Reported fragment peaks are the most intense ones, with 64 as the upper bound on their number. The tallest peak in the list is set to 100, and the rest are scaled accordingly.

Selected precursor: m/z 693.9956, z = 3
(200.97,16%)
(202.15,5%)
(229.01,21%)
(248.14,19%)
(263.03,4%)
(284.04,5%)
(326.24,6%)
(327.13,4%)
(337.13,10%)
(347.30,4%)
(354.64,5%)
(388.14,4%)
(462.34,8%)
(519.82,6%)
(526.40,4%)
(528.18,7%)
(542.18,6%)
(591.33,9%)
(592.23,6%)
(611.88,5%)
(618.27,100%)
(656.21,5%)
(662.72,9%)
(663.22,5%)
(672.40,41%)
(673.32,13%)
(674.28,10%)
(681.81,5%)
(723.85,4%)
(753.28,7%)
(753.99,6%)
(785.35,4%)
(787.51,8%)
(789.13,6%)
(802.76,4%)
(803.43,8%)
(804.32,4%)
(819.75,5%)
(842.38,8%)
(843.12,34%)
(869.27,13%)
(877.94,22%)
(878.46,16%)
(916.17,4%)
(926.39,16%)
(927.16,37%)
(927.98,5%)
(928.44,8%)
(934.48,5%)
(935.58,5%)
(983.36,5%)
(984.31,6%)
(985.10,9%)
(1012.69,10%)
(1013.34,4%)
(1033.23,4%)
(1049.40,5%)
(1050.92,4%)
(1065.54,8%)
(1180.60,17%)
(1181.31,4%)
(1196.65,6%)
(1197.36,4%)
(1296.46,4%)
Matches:
- IDPADEDKFDFDPLDVTK [99%]
PTMs: none
Molecular formula: C93H138N20O34
Calculated monoisotopic mass: 2078.9684 Da
Bond coverage: 13 of 17
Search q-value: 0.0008
Specificity: one end was not made by the enzyme
Residues whose order the peaks leave open: I1-D2, D5-D7, T17-K18
Matched peaks:
* 200.97 = a2
* 229.01 = b2
* 248.14 = y2
* 326.24 = b3
* 337.13 = y6++
* 347.30 = y3
* 462.34 = y4
* 618.27 = y16+++
* 662.72 = y11++
* 672.40 = y6
* 673.32 = y6 13C
* 753.28 = b13++
* 787.51 = y7
* 842.38 = y14++
* 869.27 = y15-H2O++ or y15-NH3++
* 877.94 = y15++
* 926.39 = y16++
* 934.48 = y8
* 1049.40 = y9
* 1196.65 = y10

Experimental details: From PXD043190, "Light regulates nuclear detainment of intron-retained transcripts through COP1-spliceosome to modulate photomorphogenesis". The sample derives from Arabidopsis thaliana. The sample: genotype: DCS5 overexpression (YFP tag); treatment: immunoprecipitation bait DCS5 (YFP tag). The proteins underwent trypsin digestion. For these measurements the instrument was Orbitrap Fusion and fragmentation was done by HCD. Fragment tolerance: 0.5 m/z.